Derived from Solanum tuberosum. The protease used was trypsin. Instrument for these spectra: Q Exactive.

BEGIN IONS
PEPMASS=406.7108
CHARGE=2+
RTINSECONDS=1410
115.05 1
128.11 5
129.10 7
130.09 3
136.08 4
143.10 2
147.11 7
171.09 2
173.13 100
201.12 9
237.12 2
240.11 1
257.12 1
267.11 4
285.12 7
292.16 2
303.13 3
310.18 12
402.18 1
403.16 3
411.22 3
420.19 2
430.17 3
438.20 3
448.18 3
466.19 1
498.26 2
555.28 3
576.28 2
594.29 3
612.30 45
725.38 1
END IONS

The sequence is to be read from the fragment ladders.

The precursor has m/z 406.7108 and charge 2+, which gives a neutral mass of 811.407 Da.

The y ladder begins at 19.018 (water plus a proton) and is read from the C-terminus:
y1 147.11: +128.09 = K
y2 310.18: +163.07 = Y
y3 411.22: +101.04 = T
y4 498.26: +87.04 = S
y5 555.28: +57.02 = G
y6 612.30: +57.02 = G
y7 725.38: +113.08 = L/I
From: last y ion; to: whole peptide (MH+); difference: 87.03 = S

It matches SLGGSTYK, which is 811.408 Da by calculation. Telling L from I takes more than these masses.

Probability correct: 99%
Fragment annotation:
mz,ion
129.10,y1-H2O
130.09,y1-NH3
136.08,Imm-Y
147.11,y1
173.13,a2
201.12,b2
292.16,y2-H2O
303.13,int GGST
310.18,y2
411.22,y3
498.26,y4
555.28,y5
594.29,y6-H2O
612.30,y6
725.38,y7